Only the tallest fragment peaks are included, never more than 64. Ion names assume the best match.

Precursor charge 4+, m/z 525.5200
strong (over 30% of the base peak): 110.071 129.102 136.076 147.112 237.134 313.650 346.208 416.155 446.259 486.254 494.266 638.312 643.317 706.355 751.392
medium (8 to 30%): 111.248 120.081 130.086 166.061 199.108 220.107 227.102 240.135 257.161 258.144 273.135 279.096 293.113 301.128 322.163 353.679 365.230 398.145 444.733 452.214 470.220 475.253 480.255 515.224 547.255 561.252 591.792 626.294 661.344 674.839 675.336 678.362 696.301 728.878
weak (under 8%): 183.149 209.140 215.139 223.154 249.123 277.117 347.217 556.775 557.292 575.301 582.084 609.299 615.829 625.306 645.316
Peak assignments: y1 = 147.11, y3 = 346.21, y4 = 475.25, y5 = 638.31, y6 = 751.39, y7(2+) = 444.73, y8(2+) = 494.27, y10(2+) = 615.83, y12(2+) = 728.88, y12(3+) = 486.25, b3 = 365.23, b5 = 643.32, b5(2+) = 322.16, b9(2+) = 556.78, b11(2+) = 674.84, y1-H2O = 129.10, y1-NH3 = 130.09, y2-H2O = 257.16, y2-NH3 = 258.14, b3-H2O = 347.22, b5-H2O = 625.31, b5-NH3 = 626.29, b5-NH3(2+) = 313.65, int PE-CO = 199.11, int VH-CO = 209.14, int PE = 227.10, int VH = 237.13, int HY-CO = 273.14, int YD = 279.10, int YE = 293.11, int HY = 301.13, int HYD = 416.16, int KDVH = 480.26, int VHYD = 515.22, int PEKDVH = 706.36, H immonium = 110.07, Y immonium = 136.08, b11(2+) 13C = 675.34
Shortlist: {"KVHYDPEKDVHIYEAQK": "99%"}
Modifications: none
Calculated mass: 2098.0484 Da
Protein's organism: Homo sapiens
Residues whose order the peaks leave open: K1-H3, Y4-D5, P6-E7, K8-D9, A15-Q16

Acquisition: The sample was taken from Homo sapiens. Enzyme: trypsin. Fragmentation: HCD.